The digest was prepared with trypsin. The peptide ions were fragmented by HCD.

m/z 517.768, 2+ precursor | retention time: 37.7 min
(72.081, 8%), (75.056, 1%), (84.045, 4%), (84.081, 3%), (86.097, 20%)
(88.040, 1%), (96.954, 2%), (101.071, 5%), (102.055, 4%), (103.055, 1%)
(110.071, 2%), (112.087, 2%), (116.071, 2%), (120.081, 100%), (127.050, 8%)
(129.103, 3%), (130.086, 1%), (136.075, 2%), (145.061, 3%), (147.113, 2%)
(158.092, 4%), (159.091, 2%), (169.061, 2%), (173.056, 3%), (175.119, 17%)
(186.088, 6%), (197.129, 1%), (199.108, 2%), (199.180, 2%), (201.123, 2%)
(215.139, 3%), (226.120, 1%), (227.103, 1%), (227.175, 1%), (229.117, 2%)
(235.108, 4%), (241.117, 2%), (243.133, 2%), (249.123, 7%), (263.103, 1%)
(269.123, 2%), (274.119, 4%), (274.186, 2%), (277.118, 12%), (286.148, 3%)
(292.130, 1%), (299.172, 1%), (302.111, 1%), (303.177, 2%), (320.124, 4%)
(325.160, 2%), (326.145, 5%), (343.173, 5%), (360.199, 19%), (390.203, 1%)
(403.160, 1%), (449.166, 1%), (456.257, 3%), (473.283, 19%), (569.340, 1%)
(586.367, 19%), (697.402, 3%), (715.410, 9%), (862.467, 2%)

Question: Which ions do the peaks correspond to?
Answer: y1 +R (175.119); y2 +Q (303.177); y3 +G (360.199); y4 +L (473.283); y5 +L (586.367); y6 +E (715.410); b2 +GD (173.056); b3 +F (320.124); b4 +E (449.166); y1-NH3 (158.092); y2-NH3 (286.148); y3-NH3 (343.173); y4-NH3 (456.257); y5-NH3 (569.340); y6-H2O (697.402); b3-H2O (302.111); a2 (145.061); a3 (292.130); internal-GQ (186.088); internal-LL-CO (199.180); internal-EL-CO (215.139); internal-LL (227.175); internal-DF-CO (235.108); internal-EL (243.133); internal-FE-CO (249.123); internal-DF (263.103); internal-FE (277.118); internal-LGQ (299.172); internal-FEL (390.203); immonium E-H2O (84.045); immonium L/I (86.097); immonium D (88.040); immonium Q (101.071); immonium E (102.055); immonium R-NH3 (112.087); immonium F (120.081)

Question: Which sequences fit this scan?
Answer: GDFELLGQR, confident

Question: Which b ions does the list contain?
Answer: b2, b3 and b4.